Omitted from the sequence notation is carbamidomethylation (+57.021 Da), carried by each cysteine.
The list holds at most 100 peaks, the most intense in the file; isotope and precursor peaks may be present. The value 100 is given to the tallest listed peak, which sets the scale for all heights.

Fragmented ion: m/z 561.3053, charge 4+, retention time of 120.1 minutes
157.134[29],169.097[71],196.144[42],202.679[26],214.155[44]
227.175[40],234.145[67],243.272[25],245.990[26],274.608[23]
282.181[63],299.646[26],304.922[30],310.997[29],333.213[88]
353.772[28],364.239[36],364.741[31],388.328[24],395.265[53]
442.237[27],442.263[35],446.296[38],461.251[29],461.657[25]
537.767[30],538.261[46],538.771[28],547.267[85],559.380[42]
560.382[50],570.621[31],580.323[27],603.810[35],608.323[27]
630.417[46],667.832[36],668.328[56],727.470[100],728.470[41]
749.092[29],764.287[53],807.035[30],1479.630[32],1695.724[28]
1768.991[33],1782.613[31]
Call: QIVFHFGHGSLEYPAILVSK
Reliability: high
Close rivals: none close
Mods: none
Theoretical neutral mass: 2241.1946 Da
Mass error: -1.1 ppm
Cleavages seen: 6 of 19
Source protein: Hexose-6-phosphate dehydrogenase/glucose 1-dehydrogenase (H6PD, A0A671WC99)
Protein positions: 397-416
Neutral mass: 2241.192 Da
Marked peaks: 234.145 y2, 333.213 y3, 446.296 y4, 559.380 y5, 630.417 y6, 727.470 y7, 364.239 y7++, 608.323 b5-NH3, 547.267 b10-NH3++, 603.810 b11-NH3++, 667.832 b12-H2O++, 668.328 b12-NH3++, 214.155 a2, 169.097 int PA, 227.175 int IL, 282.181 int PAI, 395.265 int PAIL, 364.741 y7++ iso1, 728.470 y7 iso1

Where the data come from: Origin (species): Sparus aurata. The sample: material: liver; trial: overcrowding; time: 54 days. Protease: trypsin. Spectra from Q Exactive.